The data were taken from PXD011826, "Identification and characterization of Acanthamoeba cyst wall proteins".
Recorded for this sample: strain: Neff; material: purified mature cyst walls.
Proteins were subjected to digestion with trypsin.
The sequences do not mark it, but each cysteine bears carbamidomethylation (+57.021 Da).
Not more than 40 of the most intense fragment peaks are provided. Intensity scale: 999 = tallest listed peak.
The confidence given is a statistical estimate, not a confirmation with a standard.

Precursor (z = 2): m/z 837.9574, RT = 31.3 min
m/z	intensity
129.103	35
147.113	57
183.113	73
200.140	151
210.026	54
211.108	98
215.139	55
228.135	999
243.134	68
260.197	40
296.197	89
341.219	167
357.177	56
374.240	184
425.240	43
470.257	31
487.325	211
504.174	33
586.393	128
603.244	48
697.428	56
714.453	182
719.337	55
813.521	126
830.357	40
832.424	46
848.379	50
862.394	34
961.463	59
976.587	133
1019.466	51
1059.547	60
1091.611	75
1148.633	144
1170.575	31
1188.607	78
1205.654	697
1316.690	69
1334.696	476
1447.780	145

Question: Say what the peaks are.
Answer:
147.113	y1 +K
260.197	y2 +I
374.240	y3 +N
487.325	y4 +I
586.393	y5 +V
714.453	y6 +Q
813.521	y7 +V
976.587	y8 +Y
1091.611	y9 +D
1148.633	y10 +G
1205.654	y11 +G
1334.696	y12 +E
1447.780	y13 +I
228.135	b2 +LN
341.219	b3 +I
470.257	b4 +E
862.394	b8
961.463	b9 +V
129.103	y1-H2O
697.428	y6-NH3
1316.690	y12-H2O
211.108	b2-NH3
1170.575	b11-H2O
200.140	a2
215.139	internal IE-CO
243.134	internal IE
357.177	internal NIE

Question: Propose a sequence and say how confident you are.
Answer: LNIEGGDYVQVINIK (0.99)

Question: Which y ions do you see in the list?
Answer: y1, y2, y3, y4, y5, y6, y7, y8, y9, y10, y11, y12 and y13.